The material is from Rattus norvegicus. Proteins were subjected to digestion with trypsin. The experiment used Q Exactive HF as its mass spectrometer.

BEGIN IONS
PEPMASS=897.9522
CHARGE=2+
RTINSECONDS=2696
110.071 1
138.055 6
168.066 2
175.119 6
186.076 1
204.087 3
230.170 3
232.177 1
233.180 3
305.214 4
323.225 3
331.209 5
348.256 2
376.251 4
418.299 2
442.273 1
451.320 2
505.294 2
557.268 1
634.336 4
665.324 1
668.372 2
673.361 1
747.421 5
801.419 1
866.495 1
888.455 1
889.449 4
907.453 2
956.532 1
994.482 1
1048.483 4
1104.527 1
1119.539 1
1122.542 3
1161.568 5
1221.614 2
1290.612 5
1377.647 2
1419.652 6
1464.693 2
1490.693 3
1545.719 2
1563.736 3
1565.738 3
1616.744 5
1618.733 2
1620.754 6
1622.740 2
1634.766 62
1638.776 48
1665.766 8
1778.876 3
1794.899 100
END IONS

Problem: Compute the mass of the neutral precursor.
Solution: 1793.890 Da, i.e. (m/z − 1.00728) × 2.

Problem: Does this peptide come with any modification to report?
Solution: Yes, list a TMTpro tag on the N-terminus and carbamidomethylation on C5.

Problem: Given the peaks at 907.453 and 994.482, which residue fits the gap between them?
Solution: A gap of 87.029 fits serine (S), residue mass 87.032.

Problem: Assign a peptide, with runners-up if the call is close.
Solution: [TMTpro]-AEELC[Carbamidomethyl]SQVNEGVR
Conf.: 99%

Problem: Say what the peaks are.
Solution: 175.119 is y1 +R, 331.209 is y3 +GV, 673.361 is y6 +VNE, 801.419 is y7 +Q, 888.455 is y8 +S, 1048.483 is y9 +C[Carbamidomethyl], 1161.568 is y10 +L, 1290.612 is y11 +E, 1419.652 is y12 +E, 376.251 is b1 +[TMTpro]-A, 505.294 is b2 +E, 634.336 is b3 +E, 747.421 is b4 +L, 907.453 is b5 +C[Carbamidomethyl], 994.482 is b6 +S, 1122.542 is b7 +Q, 1221.614 is b8 +V, 1464.693 is b10 +NE, 557.268 is y5-NH3, 1104.527 is b7-H2O, 348.256 is a1, 1794.899 is precursor, 305.214 is cleaved tag

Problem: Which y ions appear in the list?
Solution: y1, y3, y6, y7, y8, y9, y10, y11 and y12.

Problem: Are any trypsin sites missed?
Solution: No missed sites.

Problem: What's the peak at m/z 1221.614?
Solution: The peak at m/z 1221.614 is b8: the first 8 residues (AEELCSQV), charge 1+.

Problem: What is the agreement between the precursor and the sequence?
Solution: From the calculated m/z, 897.9524, an error of -0.2 ppm follows.